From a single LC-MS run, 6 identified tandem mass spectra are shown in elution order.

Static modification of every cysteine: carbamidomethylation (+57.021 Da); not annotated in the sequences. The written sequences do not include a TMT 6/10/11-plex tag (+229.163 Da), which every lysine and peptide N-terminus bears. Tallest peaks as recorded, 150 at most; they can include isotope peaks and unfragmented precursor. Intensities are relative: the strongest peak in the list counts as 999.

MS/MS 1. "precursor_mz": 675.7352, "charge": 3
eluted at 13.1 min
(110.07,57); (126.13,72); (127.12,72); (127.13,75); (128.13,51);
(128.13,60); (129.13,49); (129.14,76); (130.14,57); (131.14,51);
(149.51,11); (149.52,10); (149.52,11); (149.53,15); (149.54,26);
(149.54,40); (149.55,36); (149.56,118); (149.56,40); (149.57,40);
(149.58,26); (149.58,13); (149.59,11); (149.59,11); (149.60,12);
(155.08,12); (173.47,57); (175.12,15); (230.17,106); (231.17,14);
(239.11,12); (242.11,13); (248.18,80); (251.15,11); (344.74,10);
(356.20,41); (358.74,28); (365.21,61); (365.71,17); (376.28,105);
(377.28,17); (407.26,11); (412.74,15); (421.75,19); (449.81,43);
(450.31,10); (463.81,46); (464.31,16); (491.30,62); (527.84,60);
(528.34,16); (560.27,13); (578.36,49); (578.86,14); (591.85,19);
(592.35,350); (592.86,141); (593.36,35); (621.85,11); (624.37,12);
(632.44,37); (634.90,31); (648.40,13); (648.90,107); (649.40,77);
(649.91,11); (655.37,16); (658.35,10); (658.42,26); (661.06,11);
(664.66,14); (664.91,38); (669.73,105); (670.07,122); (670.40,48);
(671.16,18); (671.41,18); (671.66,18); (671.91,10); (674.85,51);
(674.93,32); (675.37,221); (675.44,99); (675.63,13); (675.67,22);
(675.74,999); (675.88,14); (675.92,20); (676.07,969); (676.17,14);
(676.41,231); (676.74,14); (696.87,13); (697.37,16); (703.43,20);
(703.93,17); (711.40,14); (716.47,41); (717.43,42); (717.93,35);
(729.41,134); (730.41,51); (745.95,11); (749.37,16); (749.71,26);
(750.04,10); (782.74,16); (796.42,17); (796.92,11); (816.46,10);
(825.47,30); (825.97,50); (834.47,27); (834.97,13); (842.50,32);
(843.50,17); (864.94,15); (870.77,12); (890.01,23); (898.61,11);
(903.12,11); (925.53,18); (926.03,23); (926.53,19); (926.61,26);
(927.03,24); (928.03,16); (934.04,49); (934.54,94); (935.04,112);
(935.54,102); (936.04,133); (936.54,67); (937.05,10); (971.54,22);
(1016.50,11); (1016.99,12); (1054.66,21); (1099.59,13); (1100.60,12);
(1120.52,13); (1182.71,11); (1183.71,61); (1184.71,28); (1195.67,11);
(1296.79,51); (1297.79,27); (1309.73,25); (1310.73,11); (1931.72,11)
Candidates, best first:
1. KEPIQEIHTDK - 99%
Formula: C82[13C]12H156N19[15N]3O26 | Source protein: Flap endonuclease 1 (CTHT_0016650, G0S2B5) | Location: 201-211
Marked peaks: {"110.07": "H immonium", "126.13": "reporter ion", "127.12": "reporter ion", "127.13": "reporter ion", "128.13": "reporter ion", "128.13": "reporter ion", "129.13": "reporter ion", "129.14": "reporter ion", "130.14": "reporter ion", "131.14": "reporter ion", "230.17": "intact tag", "231.17": "intact tag M+1", "239.11": "int. HT", "251.15": "int. IH", "356.20": "y4-H2O++", "358.74": "b2++", "365.21": "y4++", "365.71": "y4++ M+1", "376.28": "y1", "377.28": "y1 M+1", "407.26": "b3++", "412.74": "y5-H2O++", "421.75": "y5++", "463.81": "b4++", "464.31": "b4++ M+1", "491.30": "y2", "527.84": "b5++", "528.34": "b5++ M+1", "592.35": "y3", "593.36": "y3 M+1", "648.90": "b7++", "649.40": "b7++ M+1", "649.91": "b7++ M+2", "655.37": "y9++", "669.73": "prec-H2O+++", "670.07": "prec-H2O+++ M+1", "670.40": "prec-H2O+++ M+2", "675.74": "prec+++", "676.07": "prec+++ M+1", "676.41": "prec+++ M+2", "676.74": "prec+++ M+3", "711.40": "y4-H2O", "716.47": "b2", "717.43": "b8++", "717.93": "b8++ M+1", "729.41": "y4", "730.41": "y4 M+1", "816.46": "b10-H2O++", "825.47": "b10++", "825.97": "b10++ M+1", "842.50": "y5", "843.50": "y5 M+1", "898.61": "a4", "926.61": "b4", "971.54": "y6", "1054.66": "b5", "1099.59": "y7", "1100.60": "y7 M+1", "1183.71": "b6", "1184.71": "b6 M+1", "1296.79": "b7", "1297.79": "b7 M+1", "1309.73": "y9", "1310.73": "y9 M+1"}

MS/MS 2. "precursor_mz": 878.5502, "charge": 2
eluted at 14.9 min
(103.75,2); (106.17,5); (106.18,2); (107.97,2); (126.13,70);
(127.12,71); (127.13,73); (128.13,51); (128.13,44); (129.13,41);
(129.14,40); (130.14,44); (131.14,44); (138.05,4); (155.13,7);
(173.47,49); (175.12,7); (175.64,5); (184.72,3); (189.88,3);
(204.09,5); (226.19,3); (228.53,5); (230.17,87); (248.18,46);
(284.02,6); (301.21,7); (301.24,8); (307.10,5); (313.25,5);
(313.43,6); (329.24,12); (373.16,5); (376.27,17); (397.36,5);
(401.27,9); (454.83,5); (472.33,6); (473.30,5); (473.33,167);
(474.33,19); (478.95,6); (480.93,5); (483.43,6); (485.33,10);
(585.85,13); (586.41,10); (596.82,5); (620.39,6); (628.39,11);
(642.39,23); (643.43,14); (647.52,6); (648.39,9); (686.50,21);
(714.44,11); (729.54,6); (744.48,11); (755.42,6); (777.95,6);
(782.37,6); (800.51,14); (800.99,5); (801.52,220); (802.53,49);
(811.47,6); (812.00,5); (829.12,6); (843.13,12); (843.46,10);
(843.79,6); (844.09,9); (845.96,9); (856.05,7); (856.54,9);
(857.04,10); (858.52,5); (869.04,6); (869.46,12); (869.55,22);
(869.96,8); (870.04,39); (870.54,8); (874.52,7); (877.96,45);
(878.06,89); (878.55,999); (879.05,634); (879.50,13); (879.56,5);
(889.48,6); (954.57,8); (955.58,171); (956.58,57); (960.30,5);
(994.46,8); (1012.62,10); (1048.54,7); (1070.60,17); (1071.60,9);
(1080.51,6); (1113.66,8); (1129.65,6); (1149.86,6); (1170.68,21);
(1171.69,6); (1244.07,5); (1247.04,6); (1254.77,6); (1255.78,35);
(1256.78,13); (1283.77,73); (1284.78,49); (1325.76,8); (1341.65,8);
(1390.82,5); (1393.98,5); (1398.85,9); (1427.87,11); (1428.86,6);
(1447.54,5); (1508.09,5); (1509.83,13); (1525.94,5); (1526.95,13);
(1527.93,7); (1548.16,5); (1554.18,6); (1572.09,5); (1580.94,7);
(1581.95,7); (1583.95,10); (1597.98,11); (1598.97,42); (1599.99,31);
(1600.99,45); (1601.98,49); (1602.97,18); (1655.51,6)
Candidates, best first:
1. VKDPNTGLPK - 99%
Formula: C71[13C]12H141N16[15N]3O21 | Source protein: Putative actin binding protein (CTHT_0059400, G0SER2) | Location: 88-97
Marked peaks: {"126.13": "reporter ion", "127.12": "reporter ion", "127.13": "reporter ion", "128.13": "reporter ion", "128.13": "reporter ion", "129.13": "reporter ion", "129.14": "reporter ion", "130.14": "reporter ion", "131.14": "reporter ion", "230.17": "intact tag", "301.24": "a1", "329.24": "b1", "376.27": "y1", "473.33": "y2", "474.33": "y2 M+1", "585.85": "b7++", "586.41": "y3", "642.39": "b8++", "643.43": "y4", "686.50": "b2", "714.44": "y9++", "744.48": "y5", "801.52": "b3", "802.53": "b3 M+1", "858.52": "y6", "869.55": "prec-H2O++", "870.04": "prec-NH3++", "870.54": "prec-NH3++ M+1", "878.55": "prec++", "879.05": "prec++ M+1", "955.58": "y7", "956.58": "y7 M+1", "1012.62": "b5", "1070.60": "y8", "1071.60": "y8 M+1", "1113.66": "b6", "1170.68": "b7", "1171.69": "b7 M+1", "1255.78": "a8", "1256.78": "a8 M+1", "1283.77": "b8", "1284.78": "b8 M+1", "1427.87": "y9", "1428.86": "y9 M+1"}

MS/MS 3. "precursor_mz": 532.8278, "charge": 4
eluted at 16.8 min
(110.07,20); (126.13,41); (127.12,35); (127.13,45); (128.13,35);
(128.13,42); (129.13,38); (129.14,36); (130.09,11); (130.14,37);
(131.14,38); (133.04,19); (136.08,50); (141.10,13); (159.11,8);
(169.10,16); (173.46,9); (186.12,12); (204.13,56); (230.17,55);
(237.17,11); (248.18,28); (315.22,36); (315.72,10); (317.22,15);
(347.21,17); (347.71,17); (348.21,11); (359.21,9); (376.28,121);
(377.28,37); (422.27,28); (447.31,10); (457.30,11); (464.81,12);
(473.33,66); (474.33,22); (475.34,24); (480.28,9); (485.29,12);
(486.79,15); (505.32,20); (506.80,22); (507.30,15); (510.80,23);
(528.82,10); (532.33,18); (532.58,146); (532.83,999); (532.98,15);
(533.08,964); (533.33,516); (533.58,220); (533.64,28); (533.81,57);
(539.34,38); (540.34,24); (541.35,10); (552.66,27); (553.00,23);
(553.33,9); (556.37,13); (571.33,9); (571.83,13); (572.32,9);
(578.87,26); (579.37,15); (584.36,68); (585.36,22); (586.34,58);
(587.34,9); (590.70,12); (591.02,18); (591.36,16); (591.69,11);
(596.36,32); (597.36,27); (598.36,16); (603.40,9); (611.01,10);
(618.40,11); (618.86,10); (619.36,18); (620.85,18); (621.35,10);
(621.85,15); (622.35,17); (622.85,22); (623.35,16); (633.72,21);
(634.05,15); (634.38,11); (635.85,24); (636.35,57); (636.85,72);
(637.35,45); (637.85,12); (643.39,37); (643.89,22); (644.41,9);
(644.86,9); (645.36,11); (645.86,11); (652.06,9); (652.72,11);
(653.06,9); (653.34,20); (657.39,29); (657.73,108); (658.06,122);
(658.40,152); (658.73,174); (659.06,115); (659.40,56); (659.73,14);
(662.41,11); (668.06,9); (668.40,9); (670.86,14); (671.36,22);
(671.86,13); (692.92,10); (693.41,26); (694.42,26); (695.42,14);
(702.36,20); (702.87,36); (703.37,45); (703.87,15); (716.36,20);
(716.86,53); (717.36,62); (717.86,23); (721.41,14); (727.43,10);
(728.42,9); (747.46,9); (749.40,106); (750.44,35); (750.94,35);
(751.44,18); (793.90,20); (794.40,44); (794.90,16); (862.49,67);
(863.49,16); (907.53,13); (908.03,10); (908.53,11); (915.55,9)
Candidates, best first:
1. ELVKVEEVDRPK - 99%
Formula: C87[13C]12H169N20[15N]3O27 | Source protein: Large ribosomal subunit protein uL30m (CTHT_0015940, G0S245) | Location: 52-63
Marked peaks: {"126.13": "reporter ion", "127.12": "reporter ion", "127.13": "reporter ion", "128.13": "reporter ion", "128.13": "reporter ion", "129.13": "reporter ion", "129.14": "reporter ion", "130.14": "reporter ion", "131.14": "reporter ion", "230.17": "intact tag", "237.17": "y2++", "315.22": "y3++", "315.72": "y3++ M+1", "359.21": "b1", "376.28": "y1", "377.28": "y1 M+1", "422.27": "y5++", "464.81": "b4++", "473.33": "y2", "474.33": "y2 M+1", "486.79": "y6++", "532.83": "prec++++", "533.08": "prec++++ M+1", "533.33": "prec++++ M+2", "533.58": "prec++++ M+3", "552.66": "b10+++", "553.00": "b10+++ M+1", "553.33": "b10+++ M+2", "578.87": "b6++", "579.37": "b6++ M+1", "590.70": "y11+++", "643.39": "b7++", "643.89": "b7++ M+1", "692.92": "b8++", "727.43": "y4-NH3", "750.44": "b9++", "750.94": "b9++ M+1", "751.44": "b9++ M+2"}

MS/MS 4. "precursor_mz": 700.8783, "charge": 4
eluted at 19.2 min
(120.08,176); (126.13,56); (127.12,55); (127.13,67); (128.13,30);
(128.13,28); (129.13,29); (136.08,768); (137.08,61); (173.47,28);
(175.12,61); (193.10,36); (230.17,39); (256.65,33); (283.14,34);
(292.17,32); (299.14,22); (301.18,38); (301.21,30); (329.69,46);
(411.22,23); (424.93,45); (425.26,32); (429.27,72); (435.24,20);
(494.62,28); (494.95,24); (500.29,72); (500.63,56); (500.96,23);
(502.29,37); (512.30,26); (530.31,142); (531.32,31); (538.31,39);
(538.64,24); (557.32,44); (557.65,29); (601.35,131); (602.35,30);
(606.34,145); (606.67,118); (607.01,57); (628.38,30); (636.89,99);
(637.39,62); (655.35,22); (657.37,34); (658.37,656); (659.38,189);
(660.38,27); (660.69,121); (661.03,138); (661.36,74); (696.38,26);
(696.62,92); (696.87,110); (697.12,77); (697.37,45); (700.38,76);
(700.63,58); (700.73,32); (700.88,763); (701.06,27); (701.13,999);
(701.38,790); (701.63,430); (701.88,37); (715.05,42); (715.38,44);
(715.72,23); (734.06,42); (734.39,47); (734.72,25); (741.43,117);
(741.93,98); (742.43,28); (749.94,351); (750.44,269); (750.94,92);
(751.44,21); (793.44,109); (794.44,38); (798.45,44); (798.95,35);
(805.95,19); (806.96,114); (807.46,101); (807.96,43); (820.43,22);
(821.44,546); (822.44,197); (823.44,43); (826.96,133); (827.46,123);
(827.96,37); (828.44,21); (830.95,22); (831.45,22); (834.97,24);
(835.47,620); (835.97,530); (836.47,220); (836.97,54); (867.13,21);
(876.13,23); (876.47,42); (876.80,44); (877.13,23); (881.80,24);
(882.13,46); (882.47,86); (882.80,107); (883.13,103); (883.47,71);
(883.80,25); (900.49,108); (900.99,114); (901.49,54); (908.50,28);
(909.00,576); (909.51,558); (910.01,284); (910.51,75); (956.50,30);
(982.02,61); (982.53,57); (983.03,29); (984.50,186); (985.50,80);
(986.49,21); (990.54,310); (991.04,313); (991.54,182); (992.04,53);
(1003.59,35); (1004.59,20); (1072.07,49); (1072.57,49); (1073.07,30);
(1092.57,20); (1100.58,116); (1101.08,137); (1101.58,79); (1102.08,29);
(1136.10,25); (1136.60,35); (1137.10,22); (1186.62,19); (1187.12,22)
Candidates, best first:
1. AQTAGYYFGNPELRPNKPYR - 99%
Formula: C123[13C]8H196N32[15N]2O34 | Source protein: 4-aminobutyrate aminotransferase (CTHT_0025770, G0S677) | Location: 366-385
Marked peaks: {"120.08": "F immonium", "126.13": "reporter ion", "127.12": "reporter ion", "127.13": "reporter ion", "128.13": "reporter ion", "128.13": "reporter ion", "129.13": "reporter ion", "136.08": "Y immonium", "137.08": "Y immonium M+1", "175.12": "y1", "230.17": "intact tag", "301.21": "b1", "424.93": "y8+++", "425.26": "y8+++ M+1", "429.27": "b2", "435.24": "y3", "500.29": "y10+++", "500.63": "y10+++ M+1", "500.96": "y10+++ M+2", "502.29": "y6++", "512.30": "b3-H2O", "530.31": "b3", "531.32": "b3 M+1", "538.31": "y11+++", "538.64": "y11+++ M+1", "557.32": "y12+++", "557.65": "y12+++ M+1", "601.35": "b4", "602.35": "b4 M+1", "606.34": "y13+++", "606.67": "y13+++ M+1", "607.01": "y13+++ M+2", "628.38": "y8-NH3++", "636.89": "y8++", "637.39": "y8++ M+1", "658.37": "b5", "659.38": "b5 M+1", "660.38": "b5 M+2", "660.69": "y14+++", "661.03": "y14+++ M+1", "661.36": "y14+++ M+2", "696.38": "prec-H2O++++", "696.62": "prec-NH3++++", "696.87": "prec-NH3++++ M+1", "697.12": "prec-NH3++++ M+2", "697.37": "prec-NH3++++ M+3", "700.88": "prec++++", "701.13": "prec++++ M+1", "701.38": "prec++++ M+2", "701.63": "prec++++ M+3", "715.05": "y15+++", "715.38": "y15+++ M+1", "715.72": "y15+++ M+2", "734.06": "y16+++", "734.39": "y16+++ M+1", "734.72": "y16+++ M+2", "741.43": "y10-NH3++", "741.93": "y10-NH3++ M+1", "742.43": "y10-NH3++ M+2", "749.94": "y10++", "750.44": "y10++ M+1", "750.94": "y10++ M+2", "751.44": "y10++ M+3", "793.44": "a6", "794.44": "a6 M+1", "798.45": "y11-NH3++", "798.95": "y11-NH3++ M+1", "806.96": "y11++", "807.46": "y11++ M+1", "807.96": "y11++ M+2", "821.44": "b6", "822.44": "b6 M+1", "823.44": "b6 M+2", "826.96": "y12-NH3++", "827.46": "y12-NH3++ M+1", "827.96": "y12-NH3++ M+2", "835.47": "y12++", "835.97": "y12++ M+1", "836.47": "y12++ M+2", "836.97": "y12++ M+3", "876.13": "b19+++", "876.47": "b19+++ M+1", "876.80": "b19+++ M+2", "877.13": "b19+++ M+3", "900.49": "y13-NH3++", "900.99": "y13-NH3++ M+1", "901.49": "y13-NH3++ M+2", "909.00": "y13++", "909.51": "y13++ M+1", "910.01": "y13++ M+2", "910.51": "y13++ M+3", "956.50": "a7", "982.02": "y14-NH3++", "982.53": "y14-NH3++ M+1", "983.03": "y14-NH3++ M+2", "984.50": "b7", "985.50": "b7 M+1", "990.54": "y14++", "991.04": "y14++ M+1", "991.54": "y14++ M+2", "992.04": "y14++ M+3", "1003.59": "y6", "1004.59": "y6 M+1", "1072.07": "y15++", "1072.57": "y15++ M+1", "1073.07": "y15++ M+2", "1100.58": "y16++", "1101.08": "y16++ M+1", "1101.58": "y16++ M+2", "1102.08": "y16++ M+3", "1136.10": "y17++", "1136.60": "y17++ M+1", "1137.10": "y17++ M+2", "1186.62": "y18++", "1187.12": "y18++ M+1"}

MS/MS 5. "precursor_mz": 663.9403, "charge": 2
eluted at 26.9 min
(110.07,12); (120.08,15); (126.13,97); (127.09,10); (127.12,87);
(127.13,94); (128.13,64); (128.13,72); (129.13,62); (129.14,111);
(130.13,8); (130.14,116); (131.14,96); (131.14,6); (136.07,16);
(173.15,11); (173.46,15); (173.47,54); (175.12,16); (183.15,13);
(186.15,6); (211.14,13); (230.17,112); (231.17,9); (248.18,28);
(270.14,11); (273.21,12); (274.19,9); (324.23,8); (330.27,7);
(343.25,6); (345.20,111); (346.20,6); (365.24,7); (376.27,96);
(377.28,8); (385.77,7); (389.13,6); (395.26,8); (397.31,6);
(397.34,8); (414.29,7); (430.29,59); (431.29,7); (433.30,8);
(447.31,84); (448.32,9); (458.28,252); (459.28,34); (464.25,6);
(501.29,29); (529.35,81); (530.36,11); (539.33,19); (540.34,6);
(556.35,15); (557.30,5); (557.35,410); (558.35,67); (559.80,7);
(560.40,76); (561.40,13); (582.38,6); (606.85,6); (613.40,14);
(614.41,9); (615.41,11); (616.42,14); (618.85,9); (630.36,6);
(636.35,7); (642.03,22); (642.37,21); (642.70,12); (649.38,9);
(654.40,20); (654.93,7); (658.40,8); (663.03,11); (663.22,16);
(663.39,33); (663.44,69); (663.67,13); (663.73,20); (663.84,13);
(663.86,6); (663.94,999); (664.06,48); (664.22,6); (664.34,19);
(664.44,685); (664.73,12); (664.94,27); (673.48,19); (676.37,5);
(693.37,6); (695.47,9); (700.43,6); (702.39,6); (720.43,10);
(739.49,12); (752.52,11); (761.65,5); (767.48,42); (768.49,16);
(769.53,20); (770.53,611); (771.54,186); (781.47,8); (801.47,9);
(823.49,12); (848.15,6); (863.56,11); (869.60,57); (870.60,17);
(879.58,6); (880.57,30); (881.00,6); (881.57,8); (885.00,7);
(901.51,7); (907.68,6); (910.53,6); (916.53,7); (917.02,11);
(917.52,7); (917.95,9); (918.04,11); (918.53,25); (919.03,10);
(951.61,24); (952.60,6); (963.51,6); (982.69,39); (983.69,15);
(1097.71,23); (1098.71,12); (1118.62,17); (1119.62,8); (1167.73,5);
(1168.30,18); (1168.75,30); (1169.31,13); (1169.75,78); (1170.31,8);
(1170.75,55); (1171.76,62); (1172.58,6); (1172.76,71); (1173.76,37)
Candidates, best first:
1. DLVPIIAK - 99%
Formula: C57[13C]8H113N11[15N]2O15 | Source protein: LsmAD domain-containing protein (CTHT_0015730, G0S224) | Location: 545-552
Marked peaks: {"126.13": "reporter ion", "127.12": "reporter ion", "127.13": "reporter ion", "128.13": "reporter ion", "128.13": "reporter ion", "129.13": "reporter ion", "129.14": "reporter ion", "130.13": "reporter ion", "130.14": "reporter ion", "131.14": "reporter ion", "131.14": "reporter ion", "183.15": "int. PI-CO", "211.14": "int. PI", "230.17": "intact tag", "231.17": "intact tag M+1", "324.23": "int. PII", "345.20": "b1", "346.20": "b1 M+1", "376.27": "y1", "377.28": "y1 M+1", "385.77": "y5++", "395.26": "int. PIIA", "430.29": "a2", "431.29": "a2 M+1", "447.31": "y2", "448.32": "y2 M+1", "458.28": "b2", "459.28": "b2 M+1", "529.35": "a3", "530.36": "a3 M+1", "557.35": "b3", "558.35": "b3 M+1", "560.40": "y3", "561.40": "y3 M+1", "654.40": "b4", "654.93": "prec-H2O++", "663.94": "prec++", "673.48": "y4", "739.49": "a5", "767.48": "b5", "768.49": "b5 M+1", "770.53": "y5", "771.54": "y5 M+1", "869.60": "y6", "870.60": "y6 M+1", "880.57": "b6", "881.57": "b6 M+1", "951.61": "b7", "952.60": "b7 M+1", "982.69": "y7", "983.69": "y7 M+1"}

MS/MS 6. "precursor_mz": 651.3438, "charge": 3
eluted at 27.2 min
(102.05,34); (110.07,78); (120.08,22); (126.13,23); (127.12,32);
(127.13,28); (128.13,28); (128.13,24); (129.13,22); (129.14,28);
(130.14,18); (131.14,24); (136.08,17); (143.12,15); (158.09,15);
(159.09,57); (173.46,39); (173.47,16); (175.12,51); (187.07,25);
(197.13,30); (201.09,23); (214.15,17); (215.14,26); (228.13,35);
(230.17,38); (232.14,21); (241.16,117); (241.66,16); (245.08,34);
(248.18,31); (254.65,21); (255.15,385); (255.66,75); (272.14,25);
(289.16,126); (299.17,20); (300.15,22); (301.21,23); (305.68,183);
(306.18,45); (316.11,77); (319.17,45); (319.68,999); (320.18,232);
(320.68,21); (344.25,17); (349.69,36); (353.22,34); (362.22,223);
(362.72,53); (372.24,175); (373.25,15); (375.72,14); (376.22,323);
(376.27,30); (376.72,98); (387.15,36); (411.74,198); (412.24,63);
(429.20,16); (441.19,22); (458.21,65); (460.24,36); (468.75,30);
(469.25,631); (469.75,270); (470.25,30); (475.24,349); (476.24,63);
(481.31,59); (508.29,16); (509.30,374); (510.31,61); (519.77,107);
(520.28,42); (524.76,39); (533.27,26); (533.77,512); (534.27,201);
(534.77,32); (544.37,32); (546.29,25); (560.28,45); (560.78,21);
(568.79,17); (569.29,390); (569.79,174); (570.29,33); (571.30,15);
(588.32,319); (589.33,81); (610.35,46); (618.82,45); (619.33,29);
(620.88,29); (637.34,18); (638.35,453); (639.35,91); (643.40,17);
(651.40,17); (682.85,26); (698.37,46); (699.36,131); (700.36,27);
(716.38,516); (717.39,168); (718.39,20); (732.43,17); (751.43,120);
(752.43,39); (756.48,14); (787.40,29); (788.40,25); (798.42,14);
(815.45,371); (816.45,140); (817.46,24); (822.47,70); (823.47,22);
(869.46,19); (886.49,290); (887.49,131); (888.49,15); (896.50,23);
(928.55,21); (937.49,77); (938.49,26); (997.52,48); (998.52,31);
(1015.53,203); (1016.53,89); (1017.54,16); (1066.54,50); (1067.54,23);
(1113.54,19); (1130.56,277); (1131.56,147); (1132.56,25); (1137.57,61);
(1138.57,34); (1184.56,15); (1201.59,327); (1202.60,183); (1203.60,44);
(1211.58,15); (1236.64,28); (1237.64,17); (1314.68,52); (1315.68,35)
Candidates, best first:
1. AAHEIADEAVQIWGGR - 99%
Formula: C83[13C]4H135N24[15N]O26 | Source protein: Acyl-CoA dehydrogenase-like protein (CTHT_0063350, G0SED4) | Location: 455-470
Marked peaks: {"102.05": "E immonium", "110.07": "H immonium", "126.13": "reporter ion", "127.12": "reporter ion", "127.13": "reporter ion", "128.13": "reporter ion", "128.13": "reporter ion", "129.13": "reporter ion", "129.14": "reporter ion", "130.14": "reporter ion", "131.14": "reporter ion", "158.09": "y1-NH3", "159.09": "W immonium", "175.12": "y1", "187.07": "int. AD", "201.09": "int. EA", "228.13": "int. VQ", "230.17": "intact tag", "232.14": "y2", "245.08": "int. DE", "255.15": "b3++", "255.66": "b3++ M+1", "272.14": "y3-NH3", "289.16": "y3", "299.17": "int. AVQ", "300.15": "int. IAD", "301.21": "b1", "316.11": "int. ADE", "319.68": "b4++", "320.18": "b4++ M+1", "320.68": "b4++ M+2", "344.25": "a2", "372.24": "b2", "373.25": "b2 M+1", "376.22": "b5++", "376.72": "b5++ M+1", "387.15": "int. ADEA", "411.74": "b6++", "412.24": "b6++ M+1", "429.20": "int. EIAD", "458.21": "y4-NH3", "460.24": "b7-H2O++", "469.25": "b7++", "469.75": "b7++ M+1", "470.25": "b7++ M+2", "475.24": "y4", "476.24": "y4 M+1", "481.31": "a3", "509.30": "b3", "510.31": "b3 M+1", "524.76": "b8-H2O++", "533.77": "b8++", "534.27": "b8++ M+1", "534.77": "b8++ M+2", "560.28": "b9-H2O++", "560.78": "b9-H2O++ M+1", "569.29": "b9++", "569.79": "b9++ M+1", "570.29": "b9++ M+2", "588.32": "y5", "589.33": "y5 M+1", "610.35": "a4", "618.82": "b10++", "619.33": "b10++ M+1", "638.35": "b4", "639.35": "b4 M+1", "682.85": "b11++", "699.36": "y6-NH3", "700.36": "y6-NH3 M+1", "716.38": "y6", "717.39": "y6 M+1", "718.39": "y6 M+2", "751.43": "b5", "752.43": "b5 M+1", "798.42": "y7-NH3", "815.45": "y7", "816.45": "y7 M+1", "817.46": "y7 M+2", "822.47": "b6", "823.47": "b6 M+1", "869.46": "y8-NH3", "886.49": "y8", "887.49": "y8 M+1", "888.49": "y8 M+2", "937.49": "b7", "938.49": "b7 M+1", "997.52": "y9-H2O", "998.52": "y9-H2O M+1", "1015.53": "y9", "1016.53": "y9 M+1", "1017.54": "y9 M+2", "1066.54": "b8", "1067.54": "b8 M+1", "1113.54": "y10-NH3", "1130.56": "y10", "1131.56": "y10 M+1", "1132.56": "y10 M+2", "1137.57": "b9", "1138.57": "b9 M+1", "1184.56": "y11-NH3", "1201.59": "y11", "1202.60": "y11 M+1", "1203.60": "y11 M+2", "1236.64": "b10", "1237.64": "b10 M+1", "1314.68": "y12", "1315.68": "y12 M+1"}

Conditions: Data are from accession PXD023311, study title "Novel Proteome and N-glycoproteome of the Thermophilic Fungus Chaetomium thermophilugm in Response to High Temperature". The analysed material came from Thermochaetoides thermophila. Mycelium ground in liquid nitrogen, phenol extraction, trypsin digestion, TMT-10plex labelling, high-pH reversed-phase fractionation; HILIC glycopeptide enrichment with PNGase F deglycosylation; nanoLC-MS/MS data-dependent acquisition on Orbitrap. Sample details: strain: CGMCC 3.17990; material: mycelium; medium: CCM medium; time: 3 days growth; temperature: 30, 50 and 55 °C mixed in one TMT set; fraction: 15. Proteolysis was carried out with trypsin. The instrument in this experiment was Q Exactive Plus; ions were fragmented by HCD.